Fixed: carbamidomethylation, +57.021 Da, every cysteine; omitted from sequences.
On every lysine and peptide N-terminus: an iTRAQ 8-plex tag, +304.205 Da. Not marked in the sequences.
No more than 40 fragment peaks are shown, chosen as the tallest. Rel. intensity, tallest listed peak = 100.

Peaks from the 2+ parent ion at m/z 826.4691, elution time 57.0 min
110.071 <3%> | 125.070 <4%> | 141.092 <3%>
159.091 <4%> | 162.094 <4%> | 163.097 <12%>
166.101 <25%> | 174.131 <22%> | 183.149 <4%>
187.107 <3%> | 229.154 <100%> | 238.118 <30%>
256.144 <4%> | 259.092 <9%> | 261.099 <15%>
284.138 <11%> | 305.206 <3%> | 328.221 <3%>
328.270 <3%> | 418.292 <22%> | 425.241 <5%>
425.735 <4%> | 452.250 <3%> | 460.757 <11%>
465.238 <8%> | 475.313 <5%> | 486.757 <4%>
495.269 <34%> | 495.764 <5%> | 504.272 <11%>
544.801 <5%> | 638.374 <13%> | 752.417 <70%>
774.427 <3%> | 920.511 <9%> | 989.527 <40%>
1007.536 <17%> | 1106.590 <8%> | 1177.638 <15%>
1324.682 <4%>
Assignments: y2 at 229.154, y3 at 328.221, b1 at 418.292, b2 at 475.313, b3 at 638.374, b4 at 752.417, b6 at 920.511, b7 at 1007.536, b9 at 1177.638, b7-H2O at 989.527, internal SV at 187.107
Assignment: IGYNPASVAFVPI [0.99]
Bond coverage: 9 of 12
Measured neutral mass: 1650.924 Da

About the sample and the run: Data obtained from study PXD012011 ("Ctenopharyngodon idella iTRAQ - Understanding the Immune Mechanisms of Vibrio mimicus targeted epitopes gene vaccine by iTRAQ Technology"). Organism: Ctenopharyngodon idella. The digest was prepared with trypsin. Tandem mass spectra were obtained on Q Exactive.